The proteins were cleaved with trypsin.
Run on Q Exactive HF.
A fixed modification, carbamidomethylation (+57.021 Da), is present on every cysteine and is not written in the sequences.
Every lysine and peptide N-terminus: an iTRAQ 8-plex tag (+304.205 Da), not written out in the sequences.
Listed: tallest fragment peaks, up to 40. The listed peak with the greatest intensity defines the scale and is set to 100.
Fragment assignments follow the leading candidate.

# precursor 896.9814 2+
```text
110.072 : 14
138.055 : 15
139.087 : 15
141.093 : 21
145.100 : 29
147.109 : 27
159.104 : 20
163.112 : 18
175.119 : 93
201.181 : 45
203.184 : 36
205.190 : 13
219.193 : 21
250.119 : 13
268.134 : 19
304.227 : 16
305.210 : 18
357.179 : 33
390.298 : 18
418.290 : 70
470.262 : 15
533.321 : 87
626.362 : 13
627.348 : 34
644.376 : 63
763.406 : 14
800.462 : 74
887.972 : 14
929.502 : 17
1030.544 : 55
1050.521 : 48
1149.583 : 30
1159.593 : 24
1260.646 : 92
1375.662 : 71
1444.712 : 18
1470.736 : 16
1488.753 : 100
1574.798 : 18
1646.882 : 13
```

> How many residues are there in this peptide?
The peptide has 14 residues.

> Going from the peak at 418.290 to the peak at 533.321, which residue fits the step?
The residue matching the gap of 115.031 is aspartate (D), residue mass 115.027.

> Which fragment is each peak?
175.119,y1 +R
644.376,y6
800.462,y8 +GV
929.502,y9 +E
1030.544,y10 +T
1159.593,y11 +E
1260.646,y12 +T
1375.662,y13 +D
418.290,b1 +L
533.321,b2 +D
763.406,b4 +TE
1050.521,b7 +TEG
1149.583,b8 +V
626.362,y6-H2O
627.348,y6-NH3
390.298,a1
887.972,precursor-H2O 2+
470.262,internal-PSTAI
305.210,intact tag

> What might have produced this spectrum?
LDTETEGVPSTAIR
ID confidence: near certain, 99%

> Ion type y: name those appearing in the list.
y1, y6, y8, y9, y10, y11, y12 and y13.